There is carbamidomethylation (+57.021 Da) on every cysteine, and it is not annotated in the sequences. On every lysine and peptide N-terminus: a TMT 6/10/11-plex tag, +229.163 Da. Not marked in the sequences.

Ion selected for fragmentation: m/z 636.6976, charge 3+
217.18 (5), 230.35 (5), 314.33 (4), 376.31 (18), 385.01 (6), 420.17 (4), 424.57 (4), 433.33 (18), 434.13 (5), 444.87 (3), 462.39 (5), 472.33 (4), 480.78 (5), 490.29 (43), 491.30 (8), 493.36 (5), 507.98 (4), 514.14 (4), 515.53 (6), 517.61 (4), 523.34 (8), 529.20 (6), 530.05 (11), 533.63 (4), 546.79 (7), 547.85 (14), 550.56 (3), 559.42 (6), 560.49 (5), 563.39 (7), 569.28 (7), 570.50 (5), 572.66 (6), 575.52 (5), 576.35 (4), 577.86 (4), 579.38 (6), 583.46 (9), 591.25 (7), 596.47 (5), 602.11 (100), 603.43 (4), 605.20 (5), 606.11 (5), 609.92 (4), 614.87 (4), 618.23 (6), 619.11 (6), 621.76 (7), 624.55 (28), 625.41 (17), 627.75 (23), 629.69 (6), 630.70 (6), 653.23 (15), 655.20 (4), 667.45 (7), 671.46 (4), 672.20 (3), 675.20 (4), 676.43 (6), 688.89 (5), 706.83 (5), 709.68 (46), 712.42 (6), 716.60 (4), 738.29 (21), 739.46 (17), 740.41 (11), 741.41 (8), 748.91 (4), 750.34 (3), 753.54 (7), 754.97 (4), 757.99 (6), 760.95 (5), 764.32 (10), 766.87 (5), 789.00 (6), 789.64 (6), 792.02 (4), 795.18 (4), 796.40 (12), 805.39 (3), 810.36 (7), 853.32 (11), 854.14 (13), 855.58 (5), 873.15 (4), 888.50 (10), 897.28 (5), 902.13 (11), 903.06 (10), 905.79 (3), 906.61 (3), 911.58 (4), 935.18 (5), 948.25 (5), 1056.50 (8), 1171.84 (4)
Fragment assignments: 709.68 b10++, 490.29 y3, 738.29 b11++, 433.33 y2, 376.31 y1, 653.23 b9++, 796.40 y12++, 764.32 b4, 491.30 y3 isotope, 434.13 y2 isotope, 603.43 y4
Top candidate: SNFWPSPIFLGGK (confident, 99%)
PTMs: only the fixed ones | Chemical formula: C87[13C]8H140N18[15N]2O21 | Calculated monoisotopic mass: 1907.0711 Da | Precursor error: -0.1 ppm | Intensity explained: 23% | Bonds covered: 6 of 12 | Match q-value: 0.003 | Protein's organism: Paratrimastix pyriformis | Order taken from the database: N2-W4, P5-F9

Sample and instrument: The sample is from Paratrimastix pyriformis. Recorded for this sample: material: cells; tmt channels: differential centrifugation subcellular fractions (LOPIT). Digested with trypsin. MS instrument: Orbitrap Fusion | fragmentation: CID. The fragment scans are low resolution (about ±0.5 m/z).